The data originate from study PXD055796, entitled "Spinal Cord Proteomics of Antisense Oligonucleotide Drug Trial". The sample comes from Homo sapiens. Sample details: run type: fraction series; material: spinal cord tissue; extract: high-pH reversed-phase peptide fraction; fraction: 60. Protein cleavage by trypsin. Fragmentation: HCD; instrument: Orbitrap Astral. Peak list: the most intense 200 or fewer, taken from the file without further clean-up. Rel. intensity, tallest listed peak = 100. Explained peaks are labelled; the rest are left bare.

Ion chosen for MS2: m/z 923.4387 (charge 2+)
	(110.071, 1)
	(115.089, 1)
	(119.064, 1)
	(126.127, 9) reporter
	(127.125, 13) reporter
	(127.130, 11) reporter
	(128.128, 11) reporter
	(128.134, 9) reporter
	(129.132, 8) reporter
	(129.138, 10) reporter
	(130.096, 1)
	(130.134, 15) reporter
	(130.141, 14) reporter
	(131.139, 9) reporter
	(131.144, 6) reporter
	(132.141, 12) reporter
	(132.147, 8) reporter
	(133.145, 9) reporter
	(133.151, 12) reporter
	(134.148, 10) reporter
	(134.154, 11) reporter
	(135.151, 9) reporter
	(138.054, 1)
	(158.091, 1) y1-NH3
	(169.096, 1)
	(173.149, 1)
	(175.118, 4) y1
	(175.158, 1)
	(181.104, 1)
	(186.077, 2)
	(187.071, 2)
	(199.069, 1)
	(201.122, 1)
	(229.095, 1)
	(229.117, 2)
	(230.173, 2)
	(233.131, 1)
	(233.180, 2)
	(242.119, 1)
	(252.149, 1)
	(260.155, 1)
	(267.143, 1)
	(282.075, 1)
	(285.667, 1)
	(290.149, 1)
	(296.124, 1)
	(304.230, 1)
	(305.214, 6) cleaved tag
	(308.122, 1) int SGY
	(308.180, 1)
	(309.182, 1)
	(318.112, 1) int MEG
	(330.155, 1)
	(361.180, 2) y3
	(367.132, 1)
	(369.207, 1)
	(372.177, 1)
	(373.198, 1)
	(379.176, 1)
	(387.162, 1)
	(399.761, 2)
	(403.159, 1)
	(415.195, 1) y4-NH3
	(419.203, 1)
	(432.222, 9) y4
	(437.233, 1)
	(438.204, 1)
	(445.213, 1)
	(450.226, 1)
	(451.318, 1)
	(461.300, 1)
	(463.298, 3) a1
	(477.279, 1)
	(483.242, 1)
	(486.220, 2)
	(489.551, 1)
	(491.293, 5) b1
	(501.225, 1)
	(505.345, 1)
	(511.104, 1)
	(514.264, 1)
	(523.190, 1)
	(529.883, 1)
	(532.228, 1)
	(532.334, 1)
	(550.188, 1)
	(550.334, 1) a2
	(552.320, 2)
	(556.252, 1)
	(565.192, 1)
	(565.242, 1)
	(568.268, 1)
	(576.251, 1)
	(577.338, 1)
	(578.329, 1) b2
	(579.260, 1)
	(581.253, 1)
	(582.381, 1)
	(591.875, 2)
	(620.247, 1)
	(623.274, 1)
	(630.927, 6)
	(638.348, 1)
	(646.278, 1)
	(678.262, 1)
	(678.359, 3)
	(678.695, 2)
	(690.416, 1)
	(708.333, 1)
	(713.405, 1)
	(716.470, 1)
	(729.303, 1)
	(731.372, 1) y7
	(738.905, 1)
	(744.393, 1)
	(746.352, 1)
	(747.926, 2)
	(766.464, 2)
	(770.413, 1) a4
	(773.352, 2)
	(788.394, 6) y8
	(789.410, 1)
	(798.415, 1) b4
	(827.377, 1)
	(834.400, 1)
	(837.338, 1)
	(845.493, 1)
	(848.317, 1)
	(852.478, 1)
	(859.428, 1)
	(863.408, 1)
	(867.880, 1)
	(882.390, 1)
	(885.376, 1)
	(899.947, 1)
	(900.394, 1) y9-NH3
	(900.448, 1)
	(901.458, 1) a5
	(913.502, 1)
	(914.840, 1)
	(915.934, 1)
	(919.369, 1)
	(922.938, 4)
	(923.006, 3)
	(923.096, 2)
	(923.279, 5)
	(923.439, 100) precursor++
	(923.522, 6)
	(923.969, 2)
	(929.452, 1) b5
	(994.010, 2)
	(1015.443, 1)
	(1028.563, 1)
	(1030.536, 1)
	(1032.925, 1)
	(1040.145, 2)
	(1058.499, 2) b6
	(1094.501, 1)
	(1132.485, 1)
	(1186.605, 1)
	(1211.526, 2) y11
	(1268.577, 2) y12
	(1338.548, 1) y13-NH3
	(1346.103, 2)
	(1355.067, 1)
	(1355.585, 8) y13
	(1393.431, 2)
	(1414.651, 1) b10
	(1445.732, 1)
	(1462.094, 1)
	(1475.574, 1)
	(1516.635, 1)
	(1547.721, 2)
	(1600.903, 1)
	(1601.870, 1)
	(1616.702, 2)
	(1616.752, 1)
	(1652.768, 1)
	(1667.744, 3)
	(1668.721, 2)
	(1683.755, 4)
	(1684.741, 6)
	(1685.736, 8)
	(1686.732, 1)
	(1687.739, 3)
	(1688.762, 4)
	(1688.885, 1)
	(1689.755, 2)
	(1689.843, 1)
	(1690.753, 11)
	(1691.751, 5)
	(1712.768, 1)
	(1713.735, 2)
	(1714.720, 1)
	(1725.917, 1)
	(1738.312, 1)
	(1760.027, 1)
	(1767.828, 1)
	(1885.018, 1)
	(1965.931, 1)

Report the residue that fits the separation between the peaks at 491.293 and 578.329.
The spacing comes out at 87.036. That corresponds to serine (S), residue mass 87.032.

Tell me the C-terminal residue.
It is arginine (R).

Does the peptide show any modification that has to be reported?
Yes, the peptide bears a TMTpro tag on the N-terminus.

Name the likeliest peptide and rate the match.
(tmtpro)-WSGYMEGAVEAGER (99%)

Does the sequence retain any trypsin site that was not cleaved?
None present.

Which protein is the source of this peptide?
Amine oxidase [flavin-containing] B (MAOB, P27338), residues 432 to 445 (shared; other genes: 1).

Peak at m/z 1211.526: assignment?
The peak at m/z 1211.526 is assigned to y11, which represents the last 11 residues (YMEGAVEAGER), charge 1+.

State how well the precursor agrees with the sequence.
m/z calculated: 923.4417. Resulting error: -3.2 ppm.